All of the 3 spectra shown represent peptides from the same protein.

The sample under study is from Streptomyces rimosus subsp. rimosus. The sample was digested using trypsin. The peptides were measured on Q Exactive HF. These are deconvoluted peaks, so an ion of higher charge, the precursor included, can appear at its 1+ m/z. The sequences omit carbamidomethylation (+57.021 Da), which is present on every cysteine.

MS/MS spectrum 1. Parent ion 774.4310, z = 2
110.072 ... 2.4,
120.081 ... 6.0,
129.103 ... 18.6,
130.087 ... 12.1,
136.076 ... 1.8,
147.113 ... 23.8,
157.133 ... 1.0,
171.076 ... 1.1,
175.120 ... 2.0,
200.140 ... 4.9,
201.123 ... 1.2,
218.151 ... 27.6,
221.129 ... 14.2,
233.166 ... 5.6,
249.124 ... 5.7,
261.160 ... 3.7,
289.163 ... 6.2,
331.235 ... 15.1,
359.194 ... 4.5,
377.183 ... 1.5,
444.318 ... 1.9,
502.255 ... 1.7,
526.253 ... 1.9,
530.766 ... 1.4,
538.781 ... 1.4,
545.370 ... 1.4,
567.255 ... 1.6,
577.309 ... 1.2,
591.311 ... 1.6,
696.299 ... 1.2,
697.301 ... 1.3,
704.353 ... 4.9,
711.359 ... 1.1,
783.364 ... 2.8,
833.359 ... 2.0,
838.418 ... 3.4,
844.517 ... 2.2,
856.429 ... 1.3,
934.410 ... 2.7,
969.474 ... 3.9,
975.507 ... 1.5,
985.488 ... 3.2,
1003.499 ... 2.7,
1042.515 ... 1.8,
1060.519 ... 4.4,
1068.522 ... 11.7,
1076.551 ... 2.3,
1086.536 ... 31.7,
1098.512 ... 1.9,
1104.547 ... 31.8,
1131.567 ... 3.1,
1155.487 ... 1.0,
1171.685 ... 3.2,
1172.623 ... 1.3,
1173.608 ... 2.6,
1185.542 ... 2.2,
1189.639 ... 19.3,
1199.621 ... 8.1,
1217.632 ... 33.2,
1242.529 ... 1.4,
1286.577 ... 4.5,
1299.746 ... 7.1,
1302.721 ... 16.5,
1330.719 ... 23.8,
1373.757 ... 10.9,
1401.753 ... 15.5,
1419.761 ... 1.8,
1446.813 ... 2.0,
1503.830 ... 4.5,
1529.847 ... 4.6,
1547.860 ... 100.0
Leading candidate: TFQGNRPTTTILAK
Match confidence: almost certain
Fragment ions: [(1547.860, "p"), (1217.632, "b11"), (1104.547, "b10"), (1086.536, "b10-H2O"), (218.151, "y2"), (1330.719, "b12"), (147.113, "y1"), (1189.639, "a11"), (129.103, "y1-H2O"), (1302.721, "a12"), (1401.753, "b13"), (331.235, "y3"), (221.129, "a2"), (130.087, "y1-NH3"), (1373.757, "a13"), (1199.621, "b11-H2O"), (1299.746, "y12"), (120.081, "immonium F"), (249.124, "b2"), (704.353, "b6"), (200.140, "y2-H2O"), (985.488, "b9-H2O"), (1171.685, "y11"), (1003.499, "b9"), (1076.551, "a10"), (844.517, "y8"), (1446.813, "y13"), (444.318, "y4"), (502.255, "b9++"), (975.507, "a9"), (377.183, "b3"), (545.370, "y5"), (201.123, "y2-NH3")]

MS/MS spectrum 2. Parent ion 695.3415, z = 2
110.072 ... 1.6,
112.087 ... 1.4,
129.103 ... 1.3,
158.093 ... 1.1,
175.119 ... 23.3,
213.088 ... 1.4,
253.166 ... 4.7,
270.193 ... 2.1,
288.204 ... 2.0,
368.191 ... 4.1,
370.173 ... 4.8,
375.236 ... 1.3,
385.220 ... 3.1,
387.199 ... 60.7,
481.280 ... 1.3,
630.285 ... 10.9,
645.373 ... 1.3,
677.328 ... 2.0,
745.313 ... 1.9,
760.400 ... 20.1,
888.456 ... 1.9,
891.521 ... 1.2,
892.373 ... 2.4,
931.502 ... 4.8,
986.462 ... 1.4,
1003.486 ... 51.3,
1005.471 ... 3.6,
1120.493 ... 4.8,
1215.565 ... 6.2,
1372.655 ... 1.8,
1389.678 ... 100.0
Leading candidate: LRDLFDQDPDR
Match confidence: almost certain
Fragment ions: [(1389.678, "p"), (387.199, "y3"), (1003.486, "b8"), (175.119, "y1"), (760.400, "b6"), (630.285, "y5"), (1215.565, "b10"), (1120.493, "y9"), (370.173, "y3-NH3"), (253.166, "b2-NH3"), (368.191, "b3-NH3"), (1005.471, "y8"), (385.220, "b3"), (892.373, "y7"), (270.193, "b2"), (745.313, "y6"), (888.456, "b7"), (986.462, "b8-NH3"), (112.087, "immonium R-NH3"), (213.088, "internal DP"), (645.373, "b5"), (481.280, "b4-NH3"), (158.093, "y1-NH3")]

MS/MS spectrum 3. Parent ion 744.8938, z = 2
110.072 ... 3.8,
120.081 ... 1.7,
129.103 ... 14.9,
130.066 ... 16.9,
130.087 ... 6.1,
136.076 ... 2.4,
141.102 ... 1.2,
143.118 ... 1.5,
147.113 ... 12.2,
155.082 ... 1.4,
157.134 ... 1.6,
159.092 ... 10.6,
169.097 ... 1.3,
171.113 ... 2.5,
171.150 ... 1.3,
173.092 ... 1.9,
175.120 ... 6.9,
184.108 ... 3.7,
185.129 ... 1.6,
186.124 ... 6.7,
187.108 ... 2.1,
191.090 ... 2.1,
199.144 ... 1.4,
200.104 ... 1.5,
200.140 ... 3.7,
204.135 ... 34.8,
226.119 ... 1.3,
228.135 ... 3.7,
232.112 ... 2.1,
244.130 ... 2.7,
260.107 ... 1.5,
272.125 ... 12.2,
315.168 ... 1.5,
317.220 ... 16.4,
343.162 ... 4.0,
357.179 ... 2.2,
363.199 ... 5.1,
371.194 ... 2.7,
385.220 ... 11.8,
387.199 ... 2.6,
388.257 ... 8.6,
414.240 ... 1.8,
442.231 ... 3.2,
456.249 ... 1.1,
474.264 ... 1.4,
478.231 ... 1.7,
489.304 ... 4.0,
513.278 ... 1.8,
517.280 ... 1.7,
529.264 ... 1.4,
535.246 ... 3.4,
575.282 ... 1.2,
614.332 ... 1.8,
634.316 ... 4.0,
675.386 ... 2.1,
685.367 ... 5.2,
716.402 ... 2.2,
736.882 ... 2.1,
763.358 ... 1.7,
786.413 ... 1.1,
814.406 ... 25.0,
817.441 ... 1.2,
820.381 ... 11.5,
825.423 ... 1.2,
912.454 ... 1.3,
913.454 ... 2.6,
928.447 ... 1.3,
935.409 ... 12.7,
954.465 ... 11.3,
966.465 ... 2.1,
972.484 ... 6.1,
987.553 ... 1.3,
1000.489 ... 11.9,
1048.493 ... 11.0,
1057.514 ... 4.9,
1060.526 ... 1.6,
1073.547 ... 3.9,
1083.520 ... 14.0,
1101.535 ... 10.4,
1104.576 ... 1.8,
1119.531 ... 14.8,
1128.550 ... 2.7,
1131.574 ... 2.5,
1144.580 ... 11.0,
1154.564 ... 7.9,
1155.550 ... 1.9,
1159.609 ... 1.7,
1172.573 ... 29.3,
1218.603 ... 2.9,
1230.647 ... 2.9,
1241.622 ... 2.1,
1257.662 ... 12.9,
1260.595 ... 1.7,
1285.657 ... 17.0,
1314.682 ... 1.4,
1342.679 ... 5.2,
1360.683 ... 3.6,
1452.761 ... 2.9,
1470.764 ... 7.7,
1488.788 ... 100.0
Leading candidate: RLDQTAEWTALGK
Match confidence: almost certain
Fragment ions: [(1488.788, "p"), (204.135, "y2"), (1172.573, "b10"), (814.406, "b7"), (1285.657, "b11"), (317.220, "y3"), (129.103, "y1-H2O"), (1083.520, "b9-H2O"), (1257.662, "a11"), (147.113, "y1"), (1000.489, "b8"), (385.220, "b3"), (1144.580, "a10"), (159.092, "immonium W"), (1101.535, "b9"), (388.257, "y4"), (1154.564, "b10-H2O"), (186.124, "y2-H2O"), (130.087, "y1-NH3"), (685.367, "b6"), (1342.679, "b12"), (489.304, "y5"), (1073.547, "a9"), (357.179, "internal LDQ"), (675.386, "y6"), (187.108, "y2-NH3"), (1155.550, "b10-NH3"), (513.278, "b4"), (1104.576, "y10"), (614.332, "b5"), (1314.682, "y12-H2O"), (786.413, "y7-H2O")]

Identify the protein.
Glucose-6-phosphate isomerase (pgi, A0ABY3Z9F7).

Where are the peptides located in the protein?
RLDQTAEWTALGK (7-19), LRDLFDQDPDR (29-39), TFQGNRPTTTILAK (461-474).

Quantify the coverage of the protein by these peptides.
Covered residues: 38/549 (7%).